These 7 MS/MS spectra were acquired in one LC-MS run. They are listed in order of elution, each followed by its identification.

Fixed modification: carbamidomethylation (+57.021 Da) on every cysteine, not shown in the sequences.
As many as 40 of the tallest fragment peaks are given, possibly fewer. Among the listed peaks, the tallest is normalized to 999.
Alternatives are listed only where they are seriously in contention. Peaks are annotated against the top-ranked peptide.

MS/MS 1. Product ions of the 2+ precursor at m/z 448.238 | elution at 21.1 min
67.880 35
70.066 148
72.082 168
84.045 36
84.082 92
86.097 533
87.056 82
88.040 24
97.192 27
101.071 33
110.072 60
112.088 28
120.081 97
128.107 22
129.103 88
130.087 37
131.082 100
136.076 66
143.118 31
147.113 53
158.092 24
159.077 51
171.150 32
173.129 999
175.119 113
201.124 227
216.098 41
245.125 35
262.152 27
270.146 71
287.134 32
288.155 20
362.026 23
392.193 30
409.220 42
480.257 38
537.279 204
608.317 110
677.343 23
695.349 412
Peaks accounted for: 175.12 y1+; 262.15 y2+; 409.22 y3+; 480.26 y4+; 537.28 y5+; 608.32 y6+; 695.35 y7+; 201.12 b2+; 288.16 b3+; 158.09 y1-NH3+; 245.13 y2-NH3+; 392.19 y3-NH3+; 677.34 y7-H2O+; 270.15 b3-H2O+; 173.13 a2+; 131.08 int(SA-CO); 159.08 int(SA); 216.10 int(SAG); 287.13 int(SAGA); 86.10 imm. L/I; 112.09 imm. R-NH3; 120.08 imm. F
Top hit: SLSAGAFSR
Reliability: 0.99
Intensity explained: 75%
Residues the ladder does not order: S1-L2

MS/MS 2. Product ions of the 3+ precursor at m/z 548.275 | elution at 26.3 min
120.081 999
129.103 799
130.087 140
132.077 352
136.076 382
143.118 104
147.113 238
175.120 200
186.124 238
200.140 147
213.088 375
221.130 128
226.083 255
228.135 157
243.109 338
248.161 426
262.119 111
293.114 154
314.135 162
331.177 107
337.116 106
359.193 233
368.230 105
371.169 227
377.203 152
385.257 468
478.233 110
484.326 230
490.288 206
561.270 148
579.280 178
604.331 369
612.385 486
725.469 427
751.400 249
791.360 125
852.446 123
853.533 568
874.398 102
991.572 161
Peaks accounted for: 147.11 y1+; 248.16 y2+; 377.20 y3+; 490.29 y4+; 604.33 y5+; 751.40 y6+; 852.45 y7+; 186.12 b2+; 478.23 b4+; 579.28 b5+; 791.36 b7+; 129.10 y1-H2O+; 130.09 y1-NH3+; 359.19 y3-H2O+; 331.18 b3-H2O+; 561.27 b5-H2O+; 874.40 b8-H2O+; 200.14 int(NL-CO); 213.09 int(PD); 228.14 int(NL); 262.12 int(FN); 293.11 int(YE); 314.14 int(TPD); 120.08 imm. F; 136.08 imm. Y
Top hit: GKYETPDTFNLETK
Reliability: 0.99
Intensity explained: 61%
Residues the ladder does not order: G1-K2, Y3-E4, P6-D7
Apparently also in the isolation window: NQQIQVPLR, charge 2, m/z 548.32; its peaks: 175.12 y1+; 243.11 b2+; 371.17 b3+; 385.26 y3+; 484.33 y4+; 612.39 y5+; 725.47 y6+

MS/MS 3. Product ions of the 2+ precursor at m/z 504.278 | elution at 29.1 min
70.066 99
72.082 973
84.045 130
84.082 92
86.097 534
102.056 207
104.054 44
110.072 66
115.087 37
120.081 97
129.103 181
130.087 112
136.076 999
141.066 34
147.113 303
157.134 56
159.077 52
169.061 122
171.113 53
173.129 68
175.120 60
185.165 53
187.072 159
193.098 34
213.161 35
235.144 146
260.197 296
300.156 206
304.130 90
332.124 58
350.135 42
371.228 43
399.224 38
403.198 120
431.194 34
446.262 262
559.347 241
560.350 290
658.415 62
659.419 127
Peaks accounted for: 147.11 y1+; 260.20 y2+; 446.26 y4+; 559.35 y5+; 658.42 y6+; 187.07 b2+; 350.14 b3+; 129.10 y1-H2O+; 130.09 y1-NH3+; 371.23 y3-H2O+; 169.06 b2-H2O+; 332.12 b3-H2O+; 431.19 b4-H2O+; 102.06 a1+; 159.08 a2+; 171.11 int(LG); 185.17 int(VL-CO); 213.16 int(VL); 300.16 int(LGE); 399.22 int(VLGE); 72.08 imm. V; 84.05 imm. E-H2O; 84.08 imm. K-NH3; 86.10 imm. L/I; 136.08 imm. Y
Top hit: EGYVLGEIK
Reliability: 0.99
Intensity explained: 79%
Residues the ladder does not order: E1-G2, G6-E7

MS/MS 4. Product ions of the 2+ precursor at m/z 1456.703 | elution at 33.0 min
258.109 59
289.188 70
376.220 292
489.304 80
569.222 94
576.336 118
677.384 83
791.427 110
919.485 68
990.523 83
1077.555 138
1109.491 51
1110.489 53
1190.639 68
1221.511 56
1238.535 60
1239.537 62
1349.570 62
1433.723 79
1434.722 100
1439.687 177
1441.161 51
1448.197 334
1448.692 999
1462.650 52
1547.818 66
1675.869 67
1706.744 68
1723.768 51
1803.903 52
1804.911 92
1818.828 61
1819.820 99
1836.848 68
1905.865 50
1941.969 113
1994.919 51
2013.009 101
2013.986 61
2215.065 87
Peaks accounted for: 289.19 y3+; 376.22 y4+; 489.30 y5+; 576.34 y6+; 677.38 y7+; 791.43 y8+; 919.49 y9+; 990.52 y10+; 1077.56 y11+; 1190.64 y12+; 1433.72 y14+; 1803.90 y17+; 1109.49 b10+; 1238.54 b11+; 569.22 b5-NH3+; 1221.51 b11-NH3+; 1349.57 b12-NH3+; 1462.65 b13-NH3+; 1818.83 b16-NH3+; 1905.87 b17-NH3+; 1448.20 parent-NH3++; 258.11 int(EQ); 1110.49 b10+ isotope; 1239.54 b11+ isotope; 1434.72 y14+ isotope; 1448.69 parent-NH3++ isotope; 1804.91 y17+ isotope; 1819.82 b16-NH3+ isotope
Top hit: QAEQELSDAHEQLNELSAQNTSISAAK
Reliability: 0.99
Intensity explained: 79%
Residues the ladder does not order: Q1-H10, Q12-L13, N14-E15, A25-K27

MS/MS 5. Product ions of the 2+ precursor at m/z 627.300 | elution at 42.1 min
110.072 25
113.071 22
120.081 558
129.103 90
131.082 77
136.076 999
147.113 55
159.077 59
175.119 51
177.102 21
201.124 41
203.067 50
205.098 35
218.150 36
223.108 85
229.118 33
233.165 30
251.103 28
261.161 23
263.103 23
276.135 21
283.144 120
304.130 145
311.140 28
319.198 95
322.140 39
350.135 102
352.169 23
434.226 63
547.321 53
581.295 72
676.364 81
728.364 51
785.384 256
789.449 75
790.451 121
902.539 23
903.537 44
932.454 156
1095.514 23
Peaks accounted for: 147.11 y1+; 218.15 y2+; 319.20 y3+; 434.23 y4+; 581.30 y5+; 728.36 y6+; 785.38 y7+; 932.45 y8+; 1095.51 y9+; 159.08 b2+; 322.14 b3+; 129.10 y1-H2O+; 201.12 y2-NH3+; 304.13 b3-H2O+; 131.08 a2+; 177.10 int(FG-CO); 205.10 int(FG); 223.11 int(SY-CO); 251.10 int(SY); 263.10 int(FD); 283.14 int(YF-CO); 311.14 int(YF); 352.17 int(FGF); 120.08 imm. F; 136.08 imm. Y
Top hit: ASYFGFFDTAK
Reliability: 0.99
Intensity explained: 81%
Residues the ladder does not order: A1-S2
Apparently also in the isolation window: SDFLLESALTR, charge 2, m/z 626.34; its peaks: 175.12 y1+; 203.07 b2+; 350.14 b3+; 547.32 y5+; 676.36 y6+; 789.45 y7+; 902.54 y8+

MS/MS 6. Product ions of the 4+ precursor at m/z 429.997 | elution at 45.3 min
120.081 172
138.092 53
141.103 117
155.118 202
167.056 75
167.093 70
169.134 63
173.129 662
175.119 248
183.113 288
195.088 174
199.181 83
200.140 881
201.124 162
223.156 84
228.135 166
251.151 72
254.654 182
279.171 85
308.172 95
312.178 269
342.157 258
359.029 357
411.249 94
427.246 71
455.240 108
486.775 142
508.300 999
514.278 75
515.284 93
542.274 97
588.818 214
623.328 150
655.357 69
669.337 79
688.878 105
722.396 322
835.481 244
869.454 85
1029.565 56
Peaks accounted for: 175.12 y1+; 312.18 y2+; 411.25 y3+; 508.30 y4+; 254.65 y4++; 623.33 y5+; 722.40 y6+; 835.48 y7+; 486.78 y8++; 1029.57 y9+; 515.28 y9++; 588.82 y10++; 688.88 y12++; 228.14 b2+; 200.14 a2+; 167.09 int(GH-CO); 173.13 int(IS-CO); 183.11 int(IS-H2O); 195.09 int(GH); 201.12 int(IS); 223.16 int(HI-CO); 251.15 int(HI); 308.17 int(GHI); 342.16 int(FGH); 455.24 int(LFGH); 120.08 imm. F
Top hit: NLISLFGHIVDPVHR
Reliability: 0.99
Intensity explained: 81%
Residues the ladder does not order: N1-L2, S4-L5

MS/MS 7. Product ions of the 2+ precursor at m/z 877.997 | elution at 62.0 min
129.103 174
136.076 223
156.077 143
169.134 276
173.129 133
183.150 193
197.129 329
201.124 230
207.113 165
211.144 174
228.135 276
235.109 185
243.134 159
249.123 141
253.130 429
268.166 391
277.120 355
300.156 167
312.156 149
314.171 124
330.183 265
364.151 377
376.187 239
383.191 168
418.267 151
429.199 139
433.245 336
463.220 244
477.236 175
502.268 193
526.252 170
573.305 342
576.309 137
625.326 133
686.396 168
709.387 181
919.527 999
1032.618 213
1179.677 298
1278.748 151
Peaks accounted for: 418.27 y4+; 709.39 y6+; 919.53 y8+; 1032.62 y9+; 1179.68 y10+; 1278.75 y11+; 201.12 b2+; 477.24 b4+; 576.31 b5+; 129.10 y1-H2O+; 330.18 b3-H2O+; 173.13 a2+; 364.15 int(SFE); 376.19 int(FEV); 463.22 int(SFEV); 502.27 int(PIYQ); 573.31 int(PIYQA); 136.08 imm. Y
Top hit: ISFEVFLPIYQAISK
Reliability: 0.99
Intensity explained: 50%
Residues the ladder does not order: I1-S2, F3-E4, P8-I9, Y10-Q11, A12-K15

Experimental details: Six edible insect species were profiled by nanoflow LC-MS/MS to build homology-based protein databases and detect allergens. The design compares species rather than treatments. Conditions of this sample: material: dried whole insect powder. The protease here was trypsin. Instrument = Q Exactive HF.